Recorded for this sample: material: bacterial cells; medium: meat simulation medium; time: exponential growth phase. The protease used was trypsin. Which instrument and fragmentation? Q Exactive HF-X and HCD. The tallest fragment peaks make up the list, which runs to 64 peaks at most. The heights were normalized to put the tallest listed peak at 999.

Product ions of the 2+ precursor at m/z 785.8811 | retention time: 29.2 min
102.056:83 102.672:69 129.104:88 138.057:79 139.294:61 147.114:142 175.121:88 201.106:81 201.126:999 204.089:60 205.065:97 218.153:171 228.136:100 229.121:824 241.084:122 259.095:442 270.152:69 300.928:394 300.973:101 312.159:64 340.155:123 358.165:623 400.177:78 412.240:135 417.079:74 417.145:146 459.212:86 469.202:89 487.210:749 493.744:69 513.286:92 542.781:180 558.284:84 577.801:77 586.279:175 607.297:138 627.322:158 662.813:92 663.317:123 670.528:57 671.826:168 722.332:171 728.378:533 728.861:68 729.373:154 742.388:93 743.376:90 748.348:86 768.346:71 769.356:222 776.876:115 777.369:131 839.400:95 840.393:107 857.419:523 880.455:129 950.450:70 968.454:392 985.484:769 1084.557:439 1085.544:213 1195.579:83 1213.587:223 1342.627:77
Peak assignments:
147.114 → y1 +K
218.153 → y2 +A
412.240 → y3 +H[Carbamidomethyl]
513.286 → y4 +T
627.322 → y5 +N
728.378 → y6 +T
857.419 → y7 +E
985.484 → y8 +Q
1084.557 → y9 +V
542.781 → y9^2+
1213.587 → y10 +E
607.297 → y10^2+
1342.627 → y11 +E
671.826 → y11^2+
229.121 → b2 +DL
358.165 → b3 +E
487.210 → b4 +E
586.279 → b5 +V
129.104 → y1-18
839.400 → y7-18
840.393 → y7-17
968.454 → y8-17
1195.579 → y10-18
662.813 → y11-18^2+
663.317 → y11-17^2+
340.155 → b3-18
469.202 → b4-18
201.126 → a2
459.212 → a4
558.284 → a5
776.876 → prec-18^2+
777.369 → prec-17^2+
228.136 → int. VQ
241.084 → int. EE-18
259.095 → int. EE
102.056 → imm. E
Assignment: DLEEVQETNTH[Carbamidomethyl]AK 0.75
Observed mass: 1569.748 Da